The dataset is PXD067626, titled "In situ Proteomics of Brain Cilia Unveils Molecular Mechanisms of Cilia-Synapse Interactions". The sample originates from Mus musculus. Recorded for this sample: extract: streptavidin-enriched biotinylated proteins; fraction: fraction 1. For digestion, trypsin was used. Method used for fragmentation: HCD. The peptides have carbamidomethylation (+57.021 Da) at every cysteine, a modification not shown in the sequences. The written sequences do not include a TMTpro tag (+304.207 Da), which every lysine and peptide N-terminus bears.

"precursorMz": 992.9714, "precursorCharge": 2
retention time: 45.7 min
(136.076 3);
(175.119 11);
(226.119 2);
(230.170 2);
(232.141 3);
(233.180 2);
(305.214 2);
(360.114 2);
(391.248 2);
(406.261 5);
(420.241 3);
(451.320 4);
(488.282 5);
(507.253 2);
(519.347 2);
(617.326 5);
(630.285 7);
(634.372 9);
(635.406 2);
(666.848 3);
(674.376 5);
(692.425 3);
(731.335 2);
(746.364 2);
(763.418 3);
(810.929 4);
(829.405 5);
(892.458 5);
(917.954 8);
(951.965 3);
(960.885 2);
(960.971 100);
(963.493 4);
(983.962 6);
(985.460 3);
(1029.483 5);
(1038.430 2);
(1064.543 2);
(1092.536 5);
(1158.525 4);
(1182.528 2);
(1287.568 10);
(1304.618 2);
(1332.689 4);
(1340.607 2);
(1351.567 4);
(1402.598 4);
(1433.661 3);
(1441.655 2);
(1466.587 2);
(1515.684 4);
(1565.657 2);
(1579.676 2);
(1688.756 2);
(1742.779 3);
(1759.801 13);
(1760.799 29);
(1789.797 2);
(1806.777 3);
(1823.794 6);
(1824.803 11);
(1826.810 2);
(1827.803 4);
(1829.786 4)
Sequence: TIDEEAEM(+15.99)EELAER
ID confidence: 0.99
Mods: oxidation on M8 | Molecular formula: C75[13C]7H134N18[15N]2O34S | Precursor mass error: +0.8 ppm | Cleavages seen: 11 of 13 | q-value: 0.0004 | Protein: HECT-type E3 ubiquitin transferase (Herc1, E9PZP8) | Organism: Mus musculus | Precursor neutral mass: 1983.928 Da
Assignments:
175.119 y1
488.282 y4
617.326 y5
746.364 y6
1351.567 y11
1466.587 y12
1579.676 y13
406.261 b1
519.347 b2
634.372 b3
763.418 b4
892.458 b5
963.493 b6
1092.536 b7
829.405 y7-CH4SO
1029.483 y9-CH4SO
1158.525 y10-CH4SO
1287.568 y11-CH4SO
1402.598 y12-CH4SO
1515.684 y13-CH4SO
1304.618 b9-CH4SO
1433.661 b10-CH4SO
1064.543 a7
960.971 parent-CH4SO^2
983.962 parent-H2O^2
305.214 cleaved tag